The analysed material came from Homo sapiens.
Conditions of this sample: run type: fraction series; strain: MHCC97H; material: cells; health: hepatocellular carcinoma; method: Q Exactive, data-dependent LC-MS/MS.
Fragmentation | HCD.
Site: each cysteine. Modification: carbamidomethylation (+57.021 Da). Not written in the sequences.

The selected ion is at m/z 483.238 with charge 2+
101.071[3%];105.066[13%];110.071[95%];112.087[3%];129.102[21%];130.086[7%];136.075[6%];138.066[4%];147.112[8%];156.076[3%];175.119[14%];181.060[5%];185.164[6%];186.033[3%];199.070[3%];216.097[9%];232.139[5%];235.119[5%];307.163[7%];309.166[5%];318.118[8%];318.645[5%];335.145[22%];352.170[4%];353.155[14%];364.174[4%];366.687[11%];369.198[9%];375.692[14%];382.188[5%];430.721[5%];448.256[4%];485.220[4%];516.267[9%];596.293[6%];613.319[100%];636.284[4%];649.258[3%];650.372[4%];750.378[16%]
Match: SQHPFHGR
ID confidence: firm, 99%
Share of listed intensity explained: 72%
Taxon: Homo sapiens
Observed mass: 964.461 Da
Ions assigned:
m/z 101.071: Imm-Q
m/z 110.071: Imm-H
m/z 112.087: Imm-R-NH3
m/z 175.119: y1
m/z 199.070: b2-NH3
m/z 216.097: b2
m/z 232.139: y2
m/z 235.119: internal HP
m/z 307.163: y5++
m/z 335.145: b3-H2O
m/z 352.170: y3-NH3
m/z 353.155: b3
m/z 369.198: y3
m/z 375.692: y6++
m/z 382.188: internal HPF
m/z 516.267: y4
m/z 596.293: y5-NH3
m/z 613.319: y5
m/z 750.378: y6